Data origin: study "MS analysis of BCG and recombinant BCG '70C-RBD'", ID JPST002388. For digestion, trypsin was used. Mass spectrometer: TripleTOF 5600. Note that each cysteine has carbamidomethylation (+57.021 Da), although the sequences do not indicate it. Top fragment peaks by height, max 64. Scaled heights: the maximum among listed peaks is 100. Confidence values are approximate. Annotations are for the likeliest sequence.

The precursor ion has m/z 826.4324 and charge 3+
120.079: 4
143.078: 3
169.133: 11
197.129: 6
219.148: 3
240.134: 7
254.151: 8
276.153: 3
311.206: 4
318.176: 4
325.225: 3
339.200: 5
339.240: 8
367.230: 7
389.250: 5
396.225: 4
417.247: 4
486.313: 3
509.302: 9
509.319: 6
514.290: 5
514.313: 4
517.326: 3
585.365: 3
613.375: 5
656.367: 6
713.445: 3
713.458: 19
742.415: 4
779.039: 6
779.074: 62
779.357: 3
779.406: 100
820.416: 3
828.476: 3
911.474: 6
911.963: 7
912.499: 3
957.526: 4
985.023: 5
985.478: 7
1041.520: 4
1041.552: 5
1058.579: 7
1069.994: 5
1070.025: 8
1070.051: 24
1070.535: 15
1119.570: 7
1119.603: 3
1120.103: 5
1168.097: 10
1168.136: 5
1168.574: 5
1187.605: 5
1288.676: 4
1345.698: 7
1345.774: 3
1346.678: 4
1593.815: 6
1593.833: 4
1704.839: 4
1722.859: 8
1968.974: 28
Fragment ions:
imm F: 120.079
b3: 240.134
int. PVG: 254.151
y2: 276.153
a4: 311.206
int. PVK: 325.225
b4: 339.200
b5: 396.225
int. VGLF: 417.247
b6: 509.302
y4: 517.326
b7: 656.367
y6: 713.458
y21³⁺: 779.074
y21³⁺ iso1: 779.406
parent-H2O³⁺: 820.416
y7: 828.476
y16²⁺: 911.474
y8: 957.526
y18²⁺: 1041.520
y9-NH3: 1041.552
y9: 1058.579
y19²⁺: 1070.051
y20²⁺: 1119.570
y21²⁺: 1168.097
y10: 1187.605
y11: 1288.676
y12: 1345.698
y14: 1593.815
y15-H2O: 1704.839
y15: 1722.859
y17: 1968.974
First choice: AAPVGLFVETFGTETEDPVKIEK
Confidence: almost certain, 99%
Modifications: none | Theoretical neutral mass: 2476.2737 Da | Precursor mass error: +0.7 ppm | Explained intensity: 69% | Backbone bonds with an ion: 17 of 22